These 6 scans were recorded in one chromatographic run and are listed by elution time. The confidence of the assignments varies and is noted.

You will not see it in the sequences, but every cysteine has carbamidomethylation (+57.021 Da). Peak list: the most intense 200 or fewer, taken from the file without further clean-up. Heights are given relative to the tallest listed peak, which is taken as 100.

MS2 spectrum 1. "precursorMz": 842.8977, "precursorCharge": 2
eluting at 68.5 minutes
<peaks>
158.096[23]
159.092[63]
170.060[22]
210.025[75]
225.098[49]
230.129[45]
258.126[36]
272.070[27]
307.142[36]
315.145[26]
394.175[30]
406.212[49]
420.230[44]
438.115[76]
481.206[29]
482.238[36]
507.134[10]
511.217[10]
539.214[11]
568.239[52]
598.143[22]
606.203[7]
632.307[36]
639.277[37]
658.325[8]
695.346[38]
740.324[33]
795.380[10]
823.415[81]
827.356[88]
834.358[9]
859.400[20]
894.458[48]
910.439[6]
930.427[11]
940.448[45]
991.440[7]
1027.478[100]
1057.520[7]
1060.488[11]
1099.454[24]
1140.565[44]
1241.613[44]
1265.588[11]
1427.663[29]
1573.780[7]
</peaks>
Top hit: WAGETLSLSTASSSCK, probability 99%
Fragment ions:
  159.092 Imm-W
  230.129 a2+
  258.126 b2+
  307.142 y2+
  315.145 b3+
  394.175 y3+
  481.206 y4+
  568.239 y5+
  639.277 y6+
  658.325 b6+
  740.324 y7+
  827.356 y8+
  940.448 y9+
  1027.478 y10+
  1140.565 y11+
  1241.613 y12+
  1427.663 y14+

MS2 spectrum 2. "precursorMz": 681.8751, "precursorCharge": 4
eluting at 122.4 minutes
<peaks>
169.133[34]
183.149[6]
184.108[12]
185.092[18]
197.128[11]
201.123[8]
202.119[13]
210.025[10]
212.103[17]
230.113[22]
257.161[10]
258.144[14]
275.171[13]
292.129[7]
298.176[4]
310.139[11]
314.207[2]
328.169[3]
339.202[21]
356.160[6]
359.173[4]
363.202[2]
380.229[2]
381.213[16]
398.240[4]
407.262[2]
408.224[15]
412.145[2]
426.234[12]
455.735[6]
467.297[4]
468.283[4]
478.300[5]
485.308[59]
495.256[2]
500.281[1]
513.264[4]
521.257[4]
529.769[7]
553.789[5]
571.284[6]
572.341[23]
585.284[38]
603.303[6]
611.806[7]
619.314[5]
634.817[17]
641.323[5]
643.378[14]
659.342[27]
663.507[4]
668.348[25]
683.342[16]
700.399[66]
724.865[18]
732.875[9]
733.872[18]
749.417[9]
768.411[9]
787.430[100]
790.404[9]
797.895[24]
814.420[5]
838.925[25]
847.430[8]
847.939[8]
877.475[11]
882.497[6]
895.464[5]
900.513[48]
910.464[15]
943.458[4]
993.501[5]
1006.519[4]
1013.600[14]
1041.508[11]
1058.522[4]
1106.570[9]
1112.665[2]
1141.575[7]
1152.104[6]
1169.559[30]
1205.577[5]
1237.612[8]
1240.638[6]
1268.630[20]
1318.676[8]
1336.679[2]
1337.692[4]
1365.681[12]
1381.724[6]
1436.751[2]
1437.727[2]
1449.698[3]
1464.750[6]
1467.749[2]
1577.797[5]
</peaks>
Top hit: QTPVPEEGREVLM[Oxidation]QVILSGASPLQK at M+2, probability 45%; alternatively QTPVPEEGREVLM[Oxidation]QVLLSGASPLQK at M+2, probability 45%
The I/L forms fit the peaks equally well.
Fragment ions (top candidate):
  169.133 internal PV-CO
  185.092 internal SP
  197.128 internal PV
  201.123 internal LS
  202.119 a2+
  212.103 b2-H2O+
  230.113 b2+
  257.161 y2-H2O+
  258.144 y2-NH3+
  275.171 y2+
  298.176 internal TPV
  310.139 b3-NH3+
  314.207 internal ILS
  339.202 internal PLQ
  398.240 a4+
  408.224 b4-H2O+
  426.234 b4+
  467.297 y4-H2O+
  468.283 y4-NH3+
  485.308 y4+
  572.341 y5+
  611.806 b11++
  643.378 y6+
  659.342 b12-H2O++
  668.348 b12++
  700.399 y7+
  787.430 y8+
  882.497 y9-H2O+
  900.513 y9+
  1013.600 y10+
  1112.665 y11+
  1205.577 b11-NH3+

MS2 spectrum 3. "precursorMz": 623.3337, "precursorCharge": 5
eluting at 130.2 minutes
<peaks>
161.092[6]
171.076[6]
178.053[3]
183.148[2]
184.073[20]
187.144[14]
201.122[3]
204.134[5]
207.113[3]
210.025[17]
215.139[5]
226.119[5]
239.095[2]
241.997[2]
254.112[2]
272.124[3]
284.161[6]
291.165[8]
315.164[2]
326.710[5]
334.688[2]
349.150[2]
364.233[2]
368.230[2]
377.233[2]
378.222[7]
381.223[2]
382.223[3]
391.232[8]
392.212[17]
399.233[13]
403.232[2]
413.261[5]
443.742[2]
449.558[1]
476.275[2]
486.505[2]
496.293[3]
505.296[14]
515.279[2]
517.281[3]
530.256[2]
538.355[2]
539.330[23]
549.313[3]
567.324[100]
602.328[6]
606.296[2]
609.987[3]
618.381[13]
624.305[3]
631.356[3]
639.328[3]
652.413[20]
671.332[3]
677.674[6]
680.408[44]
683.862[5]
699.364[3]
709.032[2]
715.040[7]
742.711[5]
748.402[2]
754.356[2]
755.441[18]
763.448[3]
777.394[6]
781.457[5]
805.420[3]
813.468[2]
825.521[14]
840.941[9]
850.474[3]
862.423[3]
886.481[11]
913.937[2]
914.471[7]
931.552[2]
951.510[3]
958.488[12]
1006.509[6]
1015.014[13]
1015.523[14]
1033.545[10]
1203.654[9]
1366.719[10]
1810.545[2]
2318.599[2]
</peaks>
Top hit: ERLPAITSTLNSFADKYGIFMHLITSGK at M+2, probability 99%
Fragment ions:
  187.144 internal IT-CO
  204.134 y2+
  215.139 internal IT
  284.161 b5++
  291.165 y3+
  315.164 internal LNS
  349.150 internal NSF
  364.233 internal HLI
  378.222 y7++
  381.223 b3-H2O+
  382.223 b7-H2O++
  391.232 b7++
  392.212 y4+
  399.233 b3+
  443.742 y8++
  496.293 b4+
  505.296 y5+
  517.281 y9++
  539.330 a5+
  549.313 b5-H2O+
  567.324 b5+
  602.328 y11++
  609.987 y16+++
  618.381 y6+
  652.413 a6+
  680.408 b6+
  683.862 y12++
  755.441 y7+
  763.448 b7-H2O+
  777.394 y21+++
  781.457 b7+
  805.420 y14++
  840.941 y15++
  850.474 b8-H2O+
  886.481 y8+
  914.471 y16++
  951.510 b9-H2O+
  1006.509 y18-NH3++
  1015.014 y18++
  1015.523 y18++ M+1
  1033.545 y9+
  1203.654 y11+
  1366.719 y12+

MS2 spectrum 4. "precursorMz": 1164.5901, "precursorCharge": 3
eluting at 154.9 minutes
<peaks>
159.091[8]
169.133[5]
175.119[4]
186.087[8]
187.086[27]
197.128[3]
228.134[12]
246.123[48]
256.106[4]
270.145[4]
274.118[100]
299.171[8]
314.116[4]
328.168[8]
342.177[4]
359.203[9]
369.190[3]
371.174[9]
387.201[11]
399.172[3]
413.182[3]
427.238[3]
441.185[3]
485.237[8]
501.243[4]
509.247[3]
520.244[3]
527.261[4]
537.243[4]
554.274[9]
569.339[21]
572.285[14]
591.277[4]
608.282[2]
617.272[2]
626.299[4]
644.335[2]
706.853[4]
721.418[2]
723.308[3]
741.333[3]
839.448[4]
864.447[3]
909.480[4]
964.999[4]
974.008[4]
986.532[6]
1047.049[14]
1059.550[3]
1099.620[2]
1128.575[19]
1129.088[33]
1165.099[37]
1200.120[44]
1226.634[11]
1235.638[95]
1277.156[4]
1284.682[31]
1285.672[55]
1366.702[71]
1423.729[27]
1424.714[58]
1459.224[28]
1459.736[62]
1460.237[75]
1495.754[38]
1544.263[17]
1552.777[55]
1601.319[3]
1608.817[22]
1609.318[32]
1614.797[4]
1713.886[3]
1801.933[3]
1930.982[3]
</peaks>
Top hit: SWLNAADYVAAAYFQ[Deamidated]SSLNNSVLFMRPLPSR at M+2, probability 40%; alternatively SWLNAADYVAAAYFQSSLNN[Deamidated]SVLFMRPLPSR at M+2, probability 20%; alternatively SWLNAADYVAAAYFQSSLN[Deamidated]NSVLFMRPLPSR at M+2, probability 15%; alternatively SWLNAADYVAAAYFQSSLNNSVLFMRPLPSR at M+3, probability 10%
The extra dalton could be deamidation or an isotope peak.
Fragment ions (top candidate):
  159.091 Imm-W
  175.119 y1+
  186.087 internal NA
  228.134 y4-NH3++
  246.123 a2+
  256.106 b2-H2O+
  274.118 b2+
  299.171 internal LNA
  342.177 y3-NH3+
  359.203 y3+
  369.190 b3-H2O+
  387.201 b3+
  501.243 b4+
  554.274 b5-H2O+
  569.339 y5+
  572.285 b5+
  626.299 b6-NH3+
  741.333 b7-NH3+
  839.448 y7-NH3+
  909.480 y16++
  964.999 y17-H2O++
  974.008 y17++
  986.532 y8-NH3+
  1099.620 y9-NH3+
  1129.088 y19++
  1200.120 y21++
  1226.634 y22-H2O++
  1235.638 y22++
  1366.702 y24++
  1459.736 y26++
  1460.237 y26++ M+1
  1608.817 y29++
  1609.318 y29++ M+1
  1614.797 b29++
  1713.886 y15-NH3+

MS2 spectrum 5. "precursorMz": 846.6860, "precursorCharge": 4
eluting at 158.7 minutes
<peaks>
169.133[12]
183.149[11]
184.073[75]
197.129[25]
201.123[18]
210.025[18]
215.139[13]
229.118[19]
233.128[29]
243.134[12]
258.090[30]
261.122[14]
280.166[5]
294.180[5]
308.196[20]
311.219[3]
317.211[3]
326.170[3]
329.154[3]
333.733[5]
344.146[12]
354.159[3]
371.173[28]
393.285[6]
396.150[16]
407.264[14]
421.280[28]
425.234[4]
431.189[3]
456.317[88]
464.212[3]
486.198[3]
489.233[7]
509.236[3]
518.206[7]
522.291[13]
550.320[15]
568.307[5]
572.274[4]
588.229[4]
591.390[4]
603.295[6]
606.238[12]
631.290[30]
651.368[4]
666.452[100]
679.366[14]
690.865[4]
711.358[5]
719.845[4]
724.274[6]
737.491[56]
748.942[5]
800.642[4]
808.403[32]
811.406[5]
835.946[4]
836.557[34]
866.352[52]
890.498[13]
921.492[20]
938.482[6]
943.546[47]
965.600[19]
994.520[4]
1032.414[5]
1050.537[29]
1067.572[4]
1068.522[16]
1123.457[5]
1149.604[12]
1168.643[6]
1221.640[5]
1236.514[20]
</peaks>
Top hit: VEDFDPYPCLPYPPIIEEELEVAPLPVLK at M+2, probability 90%
Fragment ions:
  169.133 internal PV-CO
  197.129 internal PV
  201.123 a2+
  215.139 internal IE-CO
  229.118 b2+
  233.128 internal PY-CO
  243.134 internal IE
  258.090 internal PC
  261.122 internal PY
  308.196 internal PPI
  333.733 y6++
  344.146 b3+
  371.173 internal PCL
  407.264 internal PLPV
  421.280 internal PPII
  456.317 y4+
  518.206 internal PYPC
  550.320 internal PPIIE
  568.307 internal PYPPI
  588.229 b5-H2O+
  606.238 b5+
  631.290 internal PYPCL
  666.452 y6+
  679.366 internal PPIIEE
  711.358 internal PIIEEE
  737.491 y7+
  836.557 y8+
  866.352 b7+
  943.546 y17++
  965.600 y9+
  1236.514 b10+

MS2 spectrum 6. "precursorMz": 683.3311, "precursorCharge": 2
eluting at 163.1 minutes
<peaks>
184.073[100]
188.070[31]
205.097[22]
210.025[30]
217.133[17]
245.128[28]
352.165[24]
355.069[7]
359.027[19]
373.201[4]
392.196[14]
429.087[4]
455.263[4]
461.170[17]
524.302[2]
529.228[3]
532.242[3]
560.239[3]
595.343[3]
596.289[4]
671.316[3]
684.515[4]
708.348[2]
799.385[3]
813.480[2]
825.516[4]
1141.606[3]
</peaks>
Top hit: MDVDVPLPFFW, probability 99%
Fragment ions:
  205.097 y1+
  352.165 y2+
  461.170 b4+
  532.242 a5+
  560.239 b5+
  596.289 y4+

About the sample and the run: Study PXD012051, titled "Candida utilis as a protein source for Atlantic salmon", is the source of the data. Organism(s): Salmo salar. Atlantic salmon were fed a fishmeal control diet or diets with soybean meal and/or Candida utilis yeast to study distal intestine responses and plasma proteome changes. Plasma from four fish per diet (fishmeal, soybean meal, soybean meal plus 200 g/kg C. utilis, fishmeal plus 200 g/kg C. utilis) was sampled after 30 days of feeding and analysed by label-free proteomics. Sample conditions: material: blood plasma. The proteins underwent trypsin digestion. Spectra from Q Exactive.